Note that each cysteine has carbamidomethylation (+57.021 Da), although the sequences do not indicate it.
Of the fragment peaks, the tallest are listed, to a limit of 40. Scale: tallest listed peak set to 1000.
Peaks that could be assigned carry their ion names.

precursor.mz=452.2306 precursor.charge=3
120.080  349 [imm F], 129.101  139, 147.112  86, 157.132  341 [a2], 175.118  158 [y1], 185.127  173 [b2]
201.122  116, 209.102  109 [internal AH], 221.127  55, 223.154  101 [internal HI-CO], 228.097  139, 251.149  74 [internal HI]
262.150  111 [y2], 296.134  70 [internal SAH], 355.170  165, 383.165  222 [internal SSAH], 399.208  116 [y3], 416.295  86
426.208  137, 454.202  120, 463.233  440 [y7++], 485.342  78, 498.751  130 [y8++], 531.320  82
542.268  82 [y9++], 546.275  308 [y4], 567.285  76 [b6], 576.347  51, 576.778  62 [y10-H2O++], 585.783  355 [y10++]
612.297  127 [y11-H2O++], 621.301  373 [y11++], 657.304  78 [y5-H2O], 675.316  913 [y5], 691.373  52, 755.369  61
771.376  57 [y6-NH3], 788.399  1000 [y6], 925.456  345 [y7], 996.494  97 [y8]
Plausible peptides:
#1 IASSAHIEFHSR [high]
Modifications: none; Elemental formula: C59H91N19O18; Calculated monoisotopic mass: 1353.6789 Da; Mass error: -6.6 ppm; Explained intensity: 82%; Bonds covered: 11 of 11; Protein match: Replicative DNA helicase (Fjoh_0041, A5FNY6); Position in protein: 112-123; Protein's organism: Flavobacterium johnsoniae; Order not fixed by the main ion series: none

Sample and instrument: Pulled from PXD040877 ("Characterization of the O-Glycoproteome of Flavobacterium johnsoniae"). The material is from Flavobacterium johnsoniae UW101. Sample conditions: strain: UW101; material: soluble fraction; extract: SDS-PAGE gel bands, trypsin digest. The protease used was trypsin. The spectra were recorded on Orbitrap Fusion Lumos.